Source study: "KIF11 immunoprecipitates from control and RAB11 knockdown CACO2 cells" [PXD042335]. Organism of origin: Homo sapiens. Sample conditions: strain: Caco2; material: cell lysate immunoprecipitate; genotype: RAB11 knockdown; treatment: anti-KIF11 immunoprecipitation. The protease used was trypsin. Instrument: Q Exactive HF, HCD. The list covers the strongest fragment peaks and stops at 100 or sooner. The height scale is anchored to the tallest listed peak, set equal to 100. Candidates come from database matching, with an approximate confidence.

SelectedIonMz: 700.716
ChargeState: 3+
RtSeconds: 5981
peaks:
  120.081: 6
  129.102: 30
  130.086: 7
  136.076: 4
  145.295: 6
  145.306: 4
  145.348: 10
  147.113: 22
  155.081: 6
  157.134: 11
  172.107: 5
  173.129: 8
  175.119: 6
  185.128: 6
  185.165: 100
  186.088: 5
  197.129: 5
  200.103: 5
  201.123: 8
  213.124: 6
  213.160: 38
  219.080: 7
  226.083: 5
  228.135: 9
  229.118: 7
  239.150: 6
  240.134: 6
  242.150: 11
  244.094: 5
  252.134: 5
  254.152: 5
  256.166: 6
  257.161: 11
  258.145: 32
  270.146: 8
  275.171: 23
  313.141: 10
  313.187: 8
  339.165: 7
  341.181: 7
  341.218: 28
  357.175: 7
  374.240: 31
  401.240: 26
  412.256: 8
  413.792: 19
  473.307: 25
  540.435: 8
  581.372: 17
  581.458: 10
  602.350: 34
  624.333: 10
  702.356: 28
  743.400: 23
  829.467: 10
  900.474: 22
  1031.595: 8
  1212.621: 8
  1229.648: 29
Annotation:
147.113: y1 +K
275.171: y2 +Q
374.240: y3 +V
473.307: y4 +V
602.350: y5 +E
213.160: b2 +VI
341.218: b3 +Q
412.256: b4 +A
129.102: y1-H2O
130.086: y1-NH3
257.161: y2-H2O
258.145: y2-NH3
1212.621: y11-NH3
185.165: a2
157.134: internal AL-CO
172.107: internal QA-CO
185.128: internal AL
200.103: internal QA
201.123: internal VE-CO
219.080: internal AM[+15.9949]
226.083: internal EN-H2O
228.135: internal NI
229.118: internal VE
242.150: internal IQ
244.094: internal EN
256.166: internal ALA
313.187: internal IQA
339.165: internal ENI-H2O
357.175: internal ENI
Rank 1: VIQALAM[+15.9949]KGDVENIEVVQK
ID confidence: 99%
Modifications: oxidation on M7
Calculated monoisotopic mass: 2099.1296 Da
Matched intensity: 61%
Backbone bonds with an ion: 8 of 18
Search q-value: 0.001
Protein's organism: Homo sapiens
Observed mass: 2099.126 Da